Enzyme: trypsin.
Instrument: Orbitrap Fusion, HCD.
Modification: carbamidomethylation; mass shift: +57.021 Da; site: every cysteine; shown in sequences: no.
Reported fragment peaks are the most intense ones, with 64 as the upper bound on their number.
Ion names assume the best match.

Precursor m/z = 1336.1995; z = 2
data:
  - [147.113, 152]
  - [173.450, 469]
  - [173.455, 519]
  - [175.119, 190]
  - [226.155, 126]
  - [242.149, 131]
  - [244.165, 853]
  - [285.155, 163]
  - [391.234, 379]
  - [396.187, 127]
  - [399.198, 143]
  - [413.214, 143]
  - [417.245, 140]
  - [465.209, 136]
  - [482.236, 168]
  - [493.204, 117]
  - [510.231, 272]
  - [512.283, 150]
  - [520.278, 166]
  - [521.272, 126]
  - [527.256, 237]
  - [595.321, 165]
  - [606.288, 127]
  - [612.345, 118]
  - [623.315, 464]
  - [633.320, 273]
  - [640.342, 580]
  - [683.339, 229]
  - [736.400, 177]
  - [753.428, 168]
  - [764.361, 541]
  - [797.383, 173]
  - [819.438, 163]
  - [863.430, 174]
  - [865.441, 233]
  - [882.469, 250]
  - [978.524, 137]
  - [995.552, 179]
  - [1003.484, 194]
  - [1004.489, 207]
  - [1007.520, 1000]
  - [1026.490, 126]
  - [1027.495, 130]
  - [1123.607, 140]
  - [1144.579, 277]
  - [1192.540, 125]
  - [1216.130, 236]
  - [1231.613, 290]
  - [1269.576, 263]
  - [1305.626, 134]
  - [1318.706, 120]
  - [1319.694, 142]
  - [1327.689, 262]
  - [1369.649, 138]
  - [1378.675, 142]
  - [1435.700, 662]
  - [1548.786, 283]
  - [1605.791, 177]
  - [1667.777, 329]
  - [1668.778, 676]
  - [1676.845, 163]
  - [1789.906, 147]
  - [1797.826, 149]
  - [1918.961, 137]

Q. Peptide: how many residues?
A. Residue count: 24.

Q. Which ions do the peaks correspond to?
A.
- y1, 147.11
- y2, 244.17
- y3, 391.23
- y4, 520.28
- y5, 683.34
- y6, 797.38
- y8, 1007.52
- y9, 1144.58
- y10, 1231.61
- y11, 1378.68
- y12, 1435.70
- y13, 1548.79
- y14, 1676.85
- y16, 1918.96
- b3, 242.15
- b5, 413.21
- b6, 527.26
- b7, 640.34
- b8, 753.43
- b9, 882.47
- b10, 995.55
- b11, 1123.61
- y2-H2O, 226.16
- b5-NH3, 396.19
- b6-NH3, 510.23
- b7-NH3, 623.32
- b8-NH3, 736.40
- b9-NH3, 865.44
- b10-NH3, 978.52
- a7, 612.35
- parent-NH3^2, 1327.69
- internal AVN, 285.16
- internal NGNI, 399.20

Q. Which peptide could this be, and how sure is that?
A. AAVNGNILELQLGFSHPINYEFPK (near certain, 99%)
Apparently also in the isolation window: VVQGGASFQEPAMVNEYVMSEIER, charge 2, m/z 1335.63; its peaks: y1 175.12, y3 417.25, b6 512.28, y5 633.32, y6 764.36, y7 863.43, b10 1003.48, y8 1026.49, y10 1269.58, y14 1667.78